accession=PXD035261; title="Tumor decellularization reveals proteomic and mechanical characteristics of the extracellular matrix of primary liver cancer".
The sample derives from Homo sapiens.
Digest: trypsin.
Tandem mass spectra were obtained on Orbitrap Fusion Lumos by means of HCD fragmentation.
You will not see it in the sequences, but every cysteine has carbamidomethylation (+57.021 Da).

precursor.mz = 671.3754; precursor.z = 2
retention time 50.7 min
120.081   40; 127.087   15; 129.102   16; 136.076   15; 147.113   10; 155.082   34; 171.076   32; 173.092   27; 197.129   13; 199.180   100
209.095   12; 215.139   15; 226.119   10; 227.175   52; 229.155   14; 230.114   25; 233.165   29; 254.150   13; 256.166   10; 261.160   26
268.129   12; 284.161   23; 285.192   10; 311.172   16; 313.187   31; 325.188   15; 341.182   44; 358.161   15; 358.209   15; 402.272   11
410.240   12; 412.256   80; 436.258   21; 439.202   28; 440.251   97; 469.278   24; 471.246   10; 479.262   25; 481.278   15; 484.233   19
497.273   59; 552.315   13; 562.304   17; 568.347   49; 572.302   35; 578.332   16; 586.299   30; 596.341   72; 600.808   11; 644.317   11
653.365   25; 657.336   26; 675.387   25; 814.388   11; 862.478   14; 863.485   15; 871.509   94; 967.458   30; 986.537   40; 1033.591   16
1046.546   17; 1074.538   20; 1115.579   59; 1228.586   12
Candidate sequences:
1) LLEDPVLCALAK | very strong
Molecular formula: C60H104N14O18S
Precursor error: -0.8 ppm
Cleavages seen: 7 of 11
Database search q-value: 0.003
Neutral mass: 1340.736 Da
Interpreted peaks:
147.113 y1
402.272 y4
562.304 y5
675.387 y6
871.509 y8
436.258 y8^2+
986.537 y9
1115.579 y10
227.175 b2
471.246 b4
129.102 y1-H2O
199.180 a2
256.166 internal ALA
358.161 internal LED